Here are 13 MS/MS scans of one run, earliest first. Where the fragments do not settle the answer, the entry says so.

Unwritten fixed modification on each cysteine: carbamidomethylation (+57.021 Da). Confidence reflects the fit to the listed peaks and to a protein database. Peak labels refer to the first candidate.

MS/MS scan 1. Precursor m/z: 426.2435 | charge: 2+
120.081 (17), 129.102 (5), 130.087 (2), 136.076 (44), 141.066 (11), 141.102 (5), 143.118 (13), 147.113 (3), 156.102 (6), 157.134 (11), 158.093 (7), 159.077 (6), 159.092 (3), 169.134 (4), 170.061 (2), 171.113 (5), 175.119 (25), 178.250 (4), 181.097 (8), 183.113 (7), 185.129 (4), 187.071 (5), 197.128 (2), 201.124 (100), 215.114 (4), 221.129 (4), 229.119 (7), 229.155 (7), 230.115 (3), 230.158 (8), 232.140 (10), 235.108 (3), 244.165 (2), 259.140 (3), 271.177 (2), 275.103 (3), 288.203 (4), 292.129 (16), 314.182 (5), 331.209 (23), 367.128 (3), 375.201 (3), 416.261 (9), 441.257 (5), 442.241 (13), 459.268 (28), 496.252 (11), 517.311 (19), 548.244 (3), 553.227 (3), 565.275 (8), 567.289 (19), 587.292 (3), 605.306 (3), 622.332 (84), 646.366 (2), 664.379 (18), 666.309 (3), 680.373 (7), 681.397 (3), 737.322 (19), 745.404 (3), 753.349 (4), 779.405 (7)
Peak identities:
- 175.12: y1 +R
- 496.25: y4 +GYT
- 567.29: y5 +A
- 680.37: y6 +I
- 171.11: b2 +GI
- 158.09: y1-NH3
- 259.14: y2-NH3
- 143.12: a2
- 136.08: Imm-Y
First choice: GIIAGYTR selected as M+1 0.70

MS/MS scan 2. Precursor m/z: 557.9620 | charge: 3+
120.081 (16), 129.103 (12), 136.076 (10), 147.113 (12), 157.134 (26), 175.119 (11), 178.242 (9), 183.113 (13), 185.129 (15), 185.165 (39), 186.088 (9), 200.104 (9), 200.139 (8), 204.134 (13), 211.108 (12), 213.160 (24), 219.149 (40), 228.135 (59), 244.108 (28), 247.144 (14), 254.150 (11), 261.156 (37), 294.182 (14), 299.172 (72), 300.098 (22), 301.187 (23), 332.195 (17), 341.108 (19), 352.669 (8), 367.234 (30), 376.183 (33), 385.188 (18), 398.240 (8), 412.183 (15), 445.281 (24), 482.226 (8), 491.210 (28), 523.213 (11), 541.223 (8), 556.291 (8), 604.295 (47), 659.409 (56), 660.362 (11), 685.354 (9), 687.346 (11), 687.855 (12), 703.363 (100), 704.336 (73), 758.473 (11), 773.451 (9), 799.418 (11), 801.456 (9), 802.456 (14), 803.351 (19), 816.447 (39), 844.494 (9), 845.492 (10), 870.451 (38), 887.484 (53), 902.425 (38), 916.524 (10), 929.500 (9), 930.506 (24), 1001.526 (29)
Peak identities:
- 147.11: y1 +K
- 660.36: y5
- 773.45: y6 +I
- 844.49: y7 +A
- 687.35: y13++
- 200.10: b2 +QA
- 299.17: b3 +V
- 129.10: y1-H2O
- 200.14: y3-NH3++
First choice: QAVSGAGQEAIDELRK 0.50

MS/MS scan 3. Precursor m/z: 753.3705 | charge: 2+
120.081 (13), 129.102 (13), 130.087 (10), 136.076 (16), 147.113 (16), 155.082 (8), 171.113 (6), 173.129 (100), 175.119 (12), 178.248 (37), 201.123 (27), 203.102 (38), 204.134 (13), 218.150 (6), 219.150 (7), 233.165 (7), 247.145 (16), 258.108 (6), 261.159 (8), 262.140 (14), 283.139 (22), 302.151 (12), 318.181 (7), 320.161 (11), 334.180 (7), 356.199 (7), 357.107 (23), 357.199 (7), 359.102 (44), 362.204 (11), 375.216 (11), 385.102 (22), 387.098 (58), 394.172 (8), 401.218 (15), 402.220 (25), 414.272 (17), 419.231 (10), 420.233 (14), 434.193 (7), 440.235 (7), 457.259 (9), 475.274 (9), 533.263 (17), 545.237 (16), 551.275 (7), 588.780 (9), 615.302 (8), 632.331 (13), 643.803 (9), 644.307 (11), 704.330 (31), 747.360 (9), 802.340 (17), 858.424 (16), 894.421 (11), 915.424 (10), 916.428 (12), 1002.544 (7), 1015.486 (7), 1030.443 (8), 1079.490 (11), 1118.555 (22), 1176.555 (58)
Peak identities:
- 147.11: y1 +K
- 218.15: y2 +A
- 414.27: y4 +PV
- 916.43: y8
- 1015.49: y9 +V
- 261.16: b2 +LF
- 362.20: b3 +T
- 129.10: y1-H2O
- 130.09: y1-NH3
- 201.12: y2-NH3
- 233.17: a2
- 120.08: Imm-F
First choice: LFTEVDEEEPVAK 0.85
PTMs: none
Explained intensity: 14%
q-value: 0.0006

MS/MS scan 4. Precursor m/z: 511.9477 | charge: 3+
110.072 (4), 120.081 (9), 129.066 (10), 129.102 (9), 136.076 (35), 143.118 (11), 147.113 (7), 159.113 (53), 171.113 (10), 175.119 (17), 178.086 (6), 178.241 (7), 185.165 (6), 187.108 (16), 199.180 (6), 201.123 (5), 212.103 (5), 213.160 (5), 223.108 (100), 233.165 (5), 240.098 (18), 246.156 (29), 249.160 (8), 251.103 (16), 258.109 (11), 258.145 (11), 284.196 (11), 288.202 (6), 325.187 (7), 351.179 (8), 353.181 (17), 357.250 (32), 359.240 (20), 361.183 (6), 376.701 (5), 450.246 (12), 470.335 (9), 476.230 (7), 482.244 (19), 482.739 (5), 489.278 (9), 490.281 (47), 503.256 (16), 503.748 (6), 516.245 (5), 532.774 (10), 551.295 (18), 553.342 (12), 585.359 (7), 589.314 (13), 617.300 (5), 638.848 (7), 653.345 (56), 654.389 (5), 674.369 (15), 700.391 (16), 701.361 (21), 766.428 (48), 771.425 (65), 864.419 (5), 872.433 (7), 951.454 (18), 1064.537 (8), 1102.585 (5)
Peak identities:
- 175.12: y1 +R
- 246.16: y2 +A
- 361.18: y3 +N[Deamidated]
- 489.28: y4 +K
- 701.36: y6 +PD
- 351.18: y6++
- 864.42: y7 +Y
- 951.45: y8 +S
- 476.23: y8++
- 1064.54: y9 +L
- 532.77: y9++
- 589.31: y10++ +L
- 638.85: y11++ +V
- 674.37: y12++ +A
- 187.11: b2 +SV
- 258.15: b3 +A
- 159.11: a2
- 284.20: AVL internal
- 136.08: Imm-Y
First choice: SVAVLLSYPDKN[Deamidated]AR 0.99
PTMs: deamidation on N12
Explained intensity: 30%
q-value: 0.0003

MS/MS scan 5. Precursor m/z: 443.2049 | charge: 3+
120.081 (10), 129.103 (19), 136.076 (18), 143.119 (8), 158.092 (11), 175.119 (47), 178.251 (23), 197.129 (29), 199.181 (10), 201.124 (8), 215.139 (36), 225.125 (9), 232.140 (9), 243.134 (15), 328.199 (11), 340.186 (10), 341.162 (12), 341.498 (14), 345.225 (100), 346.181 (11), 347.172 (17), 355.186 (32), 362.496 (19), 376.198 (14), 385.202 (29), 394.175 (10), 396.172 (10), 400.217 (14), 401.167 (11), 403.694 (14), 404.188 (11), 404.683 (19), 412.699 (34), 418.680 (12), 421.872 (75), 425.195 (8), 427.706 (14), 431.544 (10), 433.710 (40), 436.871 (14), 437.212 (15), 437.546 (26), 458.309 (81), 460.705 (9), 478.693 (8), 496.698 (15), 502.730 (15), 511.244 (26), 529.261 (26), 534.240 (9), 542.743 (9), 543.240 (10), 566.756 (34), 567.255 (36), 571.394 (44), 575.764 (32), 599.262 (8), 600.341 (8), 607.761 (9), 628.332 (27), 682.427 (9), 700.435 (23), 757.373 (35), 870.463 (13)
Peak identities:
- 175.12: y1 +R
- 232.14: y2 +G
- 345.23: y3 +L
- 543.24: y9++
- 362.50: y9+++
- 607.76: y10++ +E
- 243.13: b2 +LE
- 158.09: y1-NH3
- 328.20: y3-NH3
- 511.24: y9-CH4SO++
- 534.24: y9-H2O++
- 575.76: y10-CH4SO++
- 225.13: b2-H2O
- 215.14: a2
- 421.87: precursor-CH4SO+++
First choice: LENVDLNM[Oxidation]LGR with a calcium ion in place of two protons (+37.947 Da) (unlocalised) 0.90

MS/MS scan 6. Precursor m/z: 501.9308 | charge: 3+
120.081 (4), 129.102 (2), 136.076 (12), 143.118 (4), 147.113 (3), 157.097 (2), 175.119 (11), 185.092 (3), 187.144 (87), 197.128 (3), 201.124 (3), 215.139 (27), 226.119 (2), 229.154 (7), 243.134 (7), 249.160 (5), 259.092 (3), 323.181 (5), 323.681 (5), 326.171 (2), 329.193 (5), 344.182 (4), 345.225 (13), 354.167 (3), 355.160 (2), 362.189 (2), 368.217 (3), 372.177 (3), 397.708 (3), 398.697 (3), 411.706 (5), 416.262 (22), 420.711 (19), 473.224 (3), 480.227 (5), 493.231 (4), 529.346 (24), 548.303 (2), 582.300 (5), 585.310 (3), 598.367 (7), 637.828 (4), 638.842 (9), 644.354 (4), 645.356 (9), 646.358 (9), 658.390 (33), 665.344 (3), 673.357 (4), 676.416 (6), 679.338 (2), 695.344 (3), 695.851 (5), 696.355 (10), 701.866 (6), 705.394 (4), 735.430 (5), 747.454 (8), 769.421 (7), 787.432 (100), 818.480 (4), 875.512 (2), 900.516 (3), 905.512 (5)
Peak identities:
- 175.12: y1 +R
- 329.19: y3 +PG
- 598.37: y6 +GLV
- 735.43: y7 +H
- 368.22: y7++
- 585.31: y11++
- 695.34: y13++ +GY
- 143.12: a2
- 136.08: Imm-Y
- 695.85: y13++ iso1
First choice: IGYGYDVHGLVPGR selected as M+1 0.70

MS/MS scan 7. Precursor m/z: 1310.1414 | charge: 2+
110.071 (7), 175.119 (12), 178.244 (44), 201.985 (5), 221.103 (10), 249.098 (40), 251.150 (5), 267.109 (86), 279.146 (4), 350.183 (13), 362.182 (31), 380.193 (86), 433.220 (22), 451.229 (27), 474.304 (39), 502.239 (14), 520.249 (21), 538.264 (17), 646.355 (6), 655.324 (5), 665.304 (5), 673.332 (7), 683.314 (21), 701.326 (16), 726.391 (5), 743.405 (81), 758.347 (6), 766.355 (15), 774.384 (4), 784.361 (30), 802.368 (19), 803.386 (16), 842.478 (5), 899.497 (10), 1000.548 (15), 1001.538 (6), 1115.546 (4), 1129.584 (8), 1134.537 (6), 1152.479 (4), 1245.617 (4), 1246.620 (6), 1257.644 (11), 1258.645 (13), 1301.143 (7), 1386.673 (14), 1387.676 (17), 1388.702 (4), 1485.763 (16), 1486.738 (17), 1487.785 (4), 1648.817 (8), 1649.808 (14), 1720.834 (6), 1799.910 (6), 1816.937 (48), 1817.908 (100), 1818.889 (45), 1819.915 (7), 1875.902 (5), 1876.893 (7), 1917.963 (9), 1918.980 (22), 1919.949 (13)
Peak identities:
- 175.12: y1 +R
- 474.30: y4 +TVV
- 646.36: y6 +GD
- 743.41: y7 +P
- 842.48: y8 +V
- 899.50: y9 +G
- 1000.55: y10 +T
- 1129.58: y11 +E
- 1257.64: y12 +Q
- 1386.67: y13 +E
- 1485.76: y14 +V
- 1648.82: y15 +Y
- 1917.96: y18 +TPA
- 267.11: b2 +EH
- 380.19: b3 +L
- 451.23: b4 +A
- 538.26: b5 +S
- 701.33: b6 +Y
- 802.37: b7 +T
- 1875.90: b17
- 249.10: b2-H2O
- 362.18: b3-H2O
- 433.22: b4-H2O
- 520.25: b5-H2O
- 683.31: b6-H2O
- 784.36: b7-H2O
- 673.33: a6
- 774.38: a7
- 1301.14: precursor-NH3++
- 251.15: HL internal
- 110.07: Imm-H
- 1258.65: y12 iso1
- 1387.68: y13 iso1
- 1649.81: y15 iso1
- 1876.89: b17 iso1
- 1918.98: y18 iso1
First choice: EHLASYTPAYVEQETGVPGDTVVR selected as M+1 0.90 / EHLASYTPAYVEQ[Deamidated]ETGVPGDTVVR 0.05
The extra dalton could be deamidation or an isotope peak.
PTMs: none
Explained intensity: 64%
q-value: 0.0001

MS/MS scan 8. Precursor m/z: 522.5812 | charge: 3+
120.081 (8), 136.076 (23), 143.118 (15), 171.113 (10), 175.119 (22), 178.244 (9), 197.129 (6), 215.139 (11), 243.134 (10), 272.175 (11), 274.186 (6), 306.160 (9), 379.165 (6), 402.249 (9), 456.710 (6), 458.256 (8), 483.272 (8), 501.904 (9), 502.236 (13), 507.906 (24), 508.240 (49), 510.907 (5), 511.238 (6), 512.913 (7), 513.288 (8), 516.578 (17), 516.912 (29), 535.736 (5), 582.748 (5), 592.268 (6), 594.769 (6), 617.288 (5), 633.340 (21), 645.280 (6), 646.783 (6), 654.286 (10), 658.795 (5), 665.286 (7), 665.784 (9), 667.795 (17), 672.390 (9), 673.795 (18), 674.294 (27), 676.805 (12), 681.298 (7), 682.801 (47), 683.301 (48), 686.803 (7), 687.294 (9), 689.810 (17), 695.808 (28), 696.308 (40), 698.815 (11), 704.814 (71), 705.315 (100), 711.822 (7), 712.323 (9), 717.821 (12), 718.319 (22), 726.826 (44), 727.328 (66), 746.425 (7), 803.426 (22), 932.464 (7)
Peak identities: none
First choice: unknown

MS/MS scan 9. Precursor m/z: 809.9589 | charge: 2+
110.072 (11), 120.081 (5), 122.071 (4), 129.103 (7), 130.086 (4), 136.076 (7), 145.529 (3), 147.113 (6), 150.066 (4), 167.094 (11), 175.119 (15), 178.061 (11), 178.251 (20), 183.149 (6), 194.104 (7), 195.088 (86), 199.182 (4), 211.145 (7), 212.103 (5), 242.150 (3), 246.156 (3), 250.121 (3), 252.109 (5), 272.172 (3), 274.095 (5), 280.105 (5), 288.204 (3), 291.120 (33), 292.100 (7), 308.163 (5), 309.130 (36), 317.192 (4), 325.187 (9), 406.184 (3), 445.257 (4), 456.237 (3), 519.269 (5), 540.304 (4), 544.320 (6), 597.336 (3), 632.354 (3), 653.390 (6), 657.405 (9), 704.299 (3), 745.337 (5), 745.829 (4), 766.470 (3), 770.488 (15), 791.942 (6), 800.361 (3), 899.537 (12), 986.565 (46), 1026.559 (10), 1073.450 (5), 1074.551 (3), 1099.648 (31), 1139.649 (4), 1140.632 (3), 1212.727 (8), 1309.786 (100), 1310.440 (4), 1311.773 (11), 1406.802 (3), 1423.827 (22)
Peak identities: none
First choice: unassigned

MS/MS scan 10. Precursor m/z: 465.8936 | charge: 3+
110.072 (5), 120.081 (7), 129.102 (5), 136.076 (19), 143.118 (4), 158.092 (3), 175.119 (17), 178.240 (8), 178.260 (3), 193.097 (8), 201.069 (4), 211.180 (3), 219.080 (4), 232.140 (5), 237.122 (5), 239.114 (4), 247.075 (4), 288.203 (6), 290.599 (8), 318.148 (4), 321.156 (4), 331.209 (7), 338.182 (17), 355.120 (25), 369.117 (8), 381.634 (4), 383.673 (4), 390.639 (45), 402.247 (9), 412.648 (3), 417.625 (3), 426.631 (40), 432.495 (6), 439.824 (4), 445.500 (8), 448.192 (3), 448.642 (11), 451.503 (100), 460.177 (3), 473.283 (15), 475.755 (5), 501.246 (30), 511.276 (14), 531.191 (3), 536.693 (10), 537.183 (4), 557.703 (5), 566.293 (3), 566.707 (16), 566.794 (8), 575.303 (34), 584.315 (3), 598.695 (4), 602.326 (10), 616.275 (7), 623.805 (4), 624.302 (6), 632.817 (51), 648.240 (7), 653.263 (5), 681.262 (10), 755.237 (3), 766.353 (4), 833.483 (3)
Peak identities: none
First choice: no reliable match

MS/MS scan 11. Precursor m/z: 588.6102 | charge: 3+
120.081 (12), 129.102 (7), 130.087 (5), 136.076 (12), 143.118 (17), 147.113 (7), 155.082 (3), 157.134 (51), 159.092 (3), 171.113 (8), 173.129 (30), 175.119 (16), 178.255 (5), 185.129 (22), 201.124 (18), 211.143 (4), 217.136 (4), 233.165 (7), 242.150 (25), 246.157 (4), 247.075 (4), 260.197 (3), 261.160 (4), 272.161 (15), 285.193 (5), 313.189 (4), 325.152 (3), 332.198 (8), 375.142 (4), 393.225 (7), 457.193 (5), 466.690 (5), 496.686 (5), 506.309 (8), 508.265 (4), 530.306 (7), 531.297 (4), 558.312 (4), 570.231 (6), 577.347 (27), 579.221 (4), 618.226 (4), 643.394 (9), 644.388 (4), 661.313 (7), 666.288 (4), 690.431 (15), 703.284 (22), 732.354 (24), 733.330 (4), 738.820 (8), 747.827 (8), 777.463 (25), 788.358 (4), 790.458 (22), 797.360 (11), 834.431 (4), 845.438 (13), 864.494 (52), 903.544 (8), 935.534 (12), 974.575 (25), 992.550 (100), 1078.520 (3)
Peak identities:
- 147.11: y1 +K
- 260.20: y2 +L
- 666.29: y11++
- 747.83: y12++ +Y
- 797.36: y13++ +V
- 171.11: b2 +AV
- 129.10: y1-H2O
- 130.09: y1-NH3
- 738.82: y12-H2O++
- 788.36: y13-H2O++
- 143.12: a2
- 136.08: Imm-Y
First choice: AVVYYDQDADLNVLK with a calcium ion in place of two protons (+37.947 Da) (unlocalised) 0.40

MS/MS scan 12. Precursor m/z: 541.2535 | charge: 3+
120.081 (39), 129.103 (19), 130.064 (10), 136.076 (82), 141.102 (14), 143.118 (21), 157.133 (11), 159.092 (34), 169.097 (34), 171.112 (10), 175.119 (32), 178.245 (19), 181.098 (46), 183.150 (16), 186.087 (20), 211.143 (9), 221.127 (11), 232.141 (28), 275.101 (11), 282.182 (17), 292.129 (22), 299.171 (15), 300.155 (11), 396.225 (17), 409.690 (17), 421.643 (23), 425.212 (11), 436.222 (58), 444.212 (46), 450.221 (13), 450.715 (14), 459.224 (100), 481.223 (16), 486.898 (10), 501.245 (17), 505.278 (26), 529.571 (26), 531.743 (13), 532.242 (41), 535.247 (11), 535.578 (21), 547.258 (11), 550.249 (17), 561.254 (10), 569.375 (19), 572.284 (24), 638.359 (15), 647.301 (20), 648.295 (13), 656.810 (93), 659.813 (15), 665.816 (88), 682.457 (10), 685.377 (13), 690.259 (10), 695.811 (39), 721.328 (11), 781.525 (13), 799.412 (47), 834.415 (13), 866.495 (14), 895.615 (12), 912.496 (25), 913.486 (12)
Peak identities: none
First choice: no confident match

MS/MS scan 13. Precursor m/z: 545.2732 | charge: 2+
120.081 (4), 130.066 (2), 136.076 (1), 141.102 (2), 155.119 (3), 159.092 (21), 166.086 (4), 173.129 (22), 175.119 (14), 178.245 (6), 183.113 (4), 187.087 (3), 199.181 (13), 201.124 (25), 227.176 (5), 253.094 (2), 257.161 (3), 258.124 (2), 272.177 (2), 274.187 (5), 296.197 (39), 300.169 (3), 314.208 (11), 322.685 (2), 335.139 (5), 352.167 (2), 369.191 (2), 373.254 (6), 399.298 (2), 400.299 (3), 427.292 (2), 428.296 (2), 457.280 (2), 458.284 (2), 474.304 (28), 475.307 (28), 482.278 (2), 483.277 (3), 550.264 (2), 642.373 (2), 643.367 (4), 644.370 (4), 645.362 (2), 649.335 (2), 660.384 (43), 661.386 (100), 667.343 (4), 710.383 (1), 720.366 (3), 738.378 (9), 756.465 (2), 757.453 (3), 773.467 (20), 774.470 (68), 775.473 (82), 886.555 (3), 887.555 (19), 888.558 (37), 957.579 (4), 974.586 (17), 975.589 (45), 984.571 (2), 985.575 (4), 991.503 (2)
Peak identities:
- 166.09: y1 +F
- 352.17: y2 +W
- 253.09: b2 +HD
- 667.34: b6
- 738.38: b7 +A
- 550.26: b5-H2O
- 649.34: b6-H2O
- 720.37: b7-H2O
- 710.38: a7
- 120.08: Imm-F
- 159.09: Imm-W
First choice: HDLTTVAWF 0.60

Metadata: The material is from Moorella thermoacetica ATCC 39073. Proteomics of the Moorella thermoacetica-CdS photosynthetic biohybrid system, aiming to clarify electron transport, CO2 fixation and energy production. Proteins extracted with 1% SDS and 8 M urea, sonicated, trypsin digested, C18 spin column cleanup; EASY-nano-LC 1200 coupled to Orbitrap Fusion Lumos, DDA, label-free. Conditions of this sample: strain: ATCC 39073. Digestion of the proteins employed trypsin. Spectra were recorded on Orbitrap Fusion Lumos using HCD fragmentation.